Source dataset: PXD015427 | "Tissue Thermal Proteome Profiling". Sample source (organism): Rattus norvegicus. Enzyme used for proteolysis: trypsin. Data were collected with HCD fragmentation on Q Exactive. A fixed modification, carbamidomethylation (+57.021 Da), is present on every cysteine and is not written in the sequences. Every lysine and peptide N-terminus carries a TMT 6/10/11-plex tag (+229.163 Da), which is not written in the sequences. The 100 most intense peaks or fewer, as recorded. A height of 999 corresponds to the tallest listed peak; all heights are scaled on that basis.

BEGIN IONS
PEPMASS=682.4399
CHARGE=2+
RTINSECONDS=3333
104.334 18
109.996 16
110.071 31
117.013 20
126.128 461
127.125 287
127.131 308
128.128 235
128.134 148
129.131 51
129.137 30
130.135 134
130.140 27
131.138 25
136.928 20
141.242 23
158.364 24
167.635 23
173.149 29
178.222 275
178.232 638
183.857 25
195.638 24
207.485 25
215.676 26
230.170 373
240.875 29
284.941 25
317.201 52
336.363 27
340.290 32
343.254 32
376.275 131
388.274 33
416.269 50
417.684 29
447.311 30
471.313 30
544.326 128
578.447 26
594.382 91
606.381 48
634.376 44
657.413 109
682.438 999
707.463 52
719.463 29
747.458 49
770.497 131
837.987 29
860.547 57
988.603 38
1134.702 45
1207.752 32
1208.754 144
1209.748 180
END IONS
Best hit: SVQLLFAK
ID confidence: 99%
Runners-up: none close
Mods: only the fixed ones; Calculated mass: 1362.8641 Da; Precursor error: +0.9 ppm; Backbone bonds with an ion: 7 of 7; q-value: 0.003; Organism: Rattus norvegicus; Neutral mass: 1362.865 Da
Explained peaks:
- y1, 376.275
- y2, 447.311
- y3, 594.382
- y4, 707.463
- b1, 317.201
- b2, 416.269
- b3, 544.326
- b4, 657.413
- b5, 770.497
- b7, 988.603
- a2, 388.274
- p^2, 682.438
- whole tag, 230.170
- tag reporter, 126.128
- tag reporter, 127.125
- tag reporter, 127.131
- tag reporter, 128.128
- tag reporter, 128.134
- tag reporter, 129.131
- tag reporter, 129.137
- tag reporter, 130.135
- tag reporter, 130.140
- tag reporter, 131.138